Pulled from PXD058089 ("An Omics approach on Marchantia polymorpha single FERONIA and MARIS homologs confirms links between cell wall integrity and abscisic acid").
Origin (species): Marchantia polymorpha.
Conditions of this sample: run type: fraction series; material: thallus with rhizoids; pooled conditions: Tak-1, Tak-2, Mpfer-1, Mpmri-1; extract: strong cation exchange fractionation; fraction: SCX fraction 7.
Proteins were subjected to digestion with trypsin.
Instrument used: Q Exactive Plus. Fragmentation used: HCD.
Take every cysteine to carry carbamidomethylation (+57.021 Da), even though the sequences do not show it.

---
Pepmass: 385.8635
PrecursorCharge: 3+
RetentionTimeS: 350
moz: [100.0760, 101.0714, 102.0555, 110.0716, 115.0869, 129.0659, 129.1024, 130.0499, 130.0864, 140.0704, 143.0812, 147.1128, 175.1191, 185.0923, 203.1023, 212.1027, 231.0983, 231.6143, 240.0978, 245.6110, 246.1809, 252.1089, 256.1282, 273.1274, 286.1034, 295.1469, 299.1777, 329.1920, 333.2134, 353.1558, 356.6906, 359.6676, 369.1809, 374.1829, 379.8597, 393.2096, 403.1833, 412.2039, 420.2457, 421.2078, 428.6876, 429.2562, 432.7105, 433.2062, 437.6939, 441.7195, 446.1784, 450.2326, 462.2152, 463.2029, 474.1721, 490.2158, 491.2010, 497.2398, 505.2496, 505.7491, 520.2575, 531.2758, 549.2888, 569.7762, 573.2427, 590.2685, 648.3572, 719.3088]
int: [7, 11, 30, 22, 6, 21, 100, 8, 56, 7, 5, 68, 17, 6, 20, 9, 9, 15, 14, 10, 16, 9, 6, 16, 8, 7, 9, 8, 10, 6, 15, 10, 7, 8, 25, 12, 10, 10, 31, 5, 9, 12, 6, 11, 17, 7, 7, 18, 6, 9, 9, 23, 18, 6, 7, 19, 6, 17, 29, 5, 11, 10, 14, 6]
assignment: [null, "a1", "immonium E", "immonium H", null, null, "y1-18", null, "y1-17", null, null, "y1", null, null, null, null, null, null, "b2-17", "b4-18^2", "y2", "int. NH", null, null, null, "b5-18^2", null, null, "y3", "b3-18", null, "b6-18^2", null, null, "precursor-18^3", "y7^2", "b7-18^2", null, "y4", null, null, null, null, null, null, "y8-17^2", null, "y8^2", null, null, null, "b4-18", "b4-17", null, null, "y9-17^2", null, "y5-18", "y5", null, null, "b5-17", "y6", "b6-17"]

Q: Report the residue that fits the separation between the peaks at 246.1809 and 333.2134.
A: The gap comes to 87.0325. The residue that fits is serine (S), residue mass 87.0320.

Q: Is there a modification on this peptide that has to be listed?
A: Negative.

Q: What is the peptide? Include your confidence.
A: QQNHVESSVK
Confidence: firm, 99%
Alternatives: -